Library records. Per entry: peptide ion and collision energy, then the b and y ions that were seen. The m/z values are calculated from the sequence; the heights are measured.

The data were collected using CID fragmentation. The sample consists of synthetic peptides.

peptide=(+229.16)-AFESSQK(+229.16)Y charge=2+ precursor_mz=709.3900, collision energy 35
301.207 19 b1
448.276 14 b2
485.756 1 y6++
539.339 19 y2
577.318 42 b3
618.853 100 b7++
664.350 14 b4
667.398 11 y3
751.382 6 b5
754.430 17 y4
841.462 55 y5
879.441 13 b6
970.504 26 y6
1117.573 43 y7

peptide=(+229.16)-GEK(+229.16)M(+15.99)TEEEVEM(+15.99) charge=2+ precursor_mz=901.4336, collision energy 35
575.813 7 b6++
640.334 21 b7++
704.855 64 b8++
754.389 64 b9++
773.492 7 b3
818.911 100 b10++

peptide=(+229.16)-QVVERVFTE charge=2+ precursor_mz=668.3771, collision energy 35
249.108 24 y2
358.229 74 b1
390.698 2 y6++
396.177 4 y3
421.258 85 b5++
440.232 6 y7++
457.297 66 b2
470.793 22 b6++
544.327 72 b7++
556.366 70 b3
594.851 91 b8++
651.346 72 y5
685.408 61 b4
780.389 27 y6
841.509 7 b5
879.457 69 y7
940.578 7 b6
978.525 100 y8
1087.646 10 b7
1188.694 2 b8

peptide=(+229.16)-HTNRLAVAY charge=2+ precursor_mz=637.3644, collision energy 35
182.081 1 y1
253.118 3 y2
352.187 4 y3
367.229 8 b1
369.714 9 b4++
403.730 5 y7++
423.224 1 y4
426.256 7 b5++
454.253 1 y8++
461.775 46 b6++
468.277 2 b2
511.309 69 b7++
536.308 2 y5
546.827 100 b8++
582.320 5 b3
692.409 4 y6
738.421 3 b4
806.452 5 y7
907.500 23 y8
922.542 6 b6
1021.610 5 b7
1092.648 3 b8

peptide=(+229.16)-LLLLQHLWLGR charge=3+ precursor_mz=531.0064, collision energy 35
175.119 7 y1
232.140 6 y2
266.156 2 y4++
343.254 3 b1
345.224 20 y3
391.227 52 y6++
455.256 5 y7++
456.338 11 b2
474.316 100 b6++
511.798 10 y8++
530.858 2 b7++
568.340 4 y9++
569.422 56 b3
623.897 17 b8++
624.882 7 y10++
644.388 87 y5
680.439 11 b9++
682.506 38 b4
708.950 5 b10++
781.447 45 y6
810.565 95 b5
909.505 5 y7
947.624 3 b6

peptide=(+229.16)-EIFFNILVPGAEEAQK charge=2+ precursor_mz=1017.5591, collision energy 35
346.208 1 y3
359.213 2 b1
472.297 4 b2
475.251 3 y4
604.294 2 y5
619.365 6 b3
675.331 2 y6
732.352 2 y7
766.434 6 b4
781.914 2 y14++
829.405 92 y8
880.477 12 b5
928.473 15 y9
993.561 22 b6
1041.557 7 y10
1106.645 45 b7
1154.642 3 y11
1205.713 100 b8
1268.684 4 y12
1415.753 3 y13
1559.867 2 b12
1562.821 4 y14
1675.905 2 y15
1688.910 1 b13
1759.947 2 b14

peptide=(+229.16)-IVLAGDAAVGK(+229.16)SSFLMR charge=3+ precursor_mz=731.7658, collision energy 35
343.254 24 b1
370.692 1 y6++
419.243 1 y3
442.323 12 b2
549.321 3 y7++
555.407 13 b3
566.312 4 y4
577.831 10 y8++
626.444 11 b4
627.366 8 y9++
653.344 6 y5
662.884 5 y10++
683.465 11 b5
698.403 100 y11++
740.376 3 y6
755.916 4 y12++
770.977 3 b12++
784.427 10 y13++
798.492 33 b6
814.493 5 b13++
819.945 9 y14++
869.529 4 b7
876.487 22 y15++
888.027 7 b14++
926.022 40 y16++
940.567 6 b8
944.569 16 b15++
1010.089 13 b16++
1039.635 2 b9
1097.634 2 y7
1154.655 4 y8
1253.724 2 y9

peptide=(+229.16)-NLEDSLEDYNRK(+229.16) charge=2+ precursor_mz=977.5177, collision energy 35
344.213 9 b1
376.276 33 y1
457.297 9 b2
532.377 1 y2
586.340 17 b3
627.338 32 y8++
646.420 2 y3
684.852 4 y9++
701.367 100 b4
749.373 3 y10++
788.399 8 b5
789.883 6 b11++
805.915 3 y11++
809.483 97 y4
901.483 9 b6
924.510 26 y5
1030.525 18 b7
1053.553 6 y6
1145.552 74 b8
1166.637 4 y7
1253.669 84 y8
1308.616 2 b9
1368.696 12 y9
1422.659 2 b10
1497.738 5 y10
1578.760 4 b11
1610.822 3 y11

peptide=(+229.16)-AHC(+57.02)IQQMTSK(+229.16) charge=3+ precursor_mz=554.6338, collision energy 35
282.681 1 y3++
299.652 10 b3++
301.207 2 b1
348.202 1 y4++
356.194 9 b4++
376.276 20 y1
412.231 3 y5++
420.223 37 b5++
438.266 10 b2
463.308 42 y2
476.260 7 y6++
484.253 100 b6++
532.802 3 y7++
564.355 64 y3
598.297 7 b3
600.297 15 b8++
612.818 3 y8++
643.813 3 b9++
695.396 33 y4
711.381 29 b4
823.455 16 y5
839.440 15 b5
951.513 3 y6
967.498 2 b6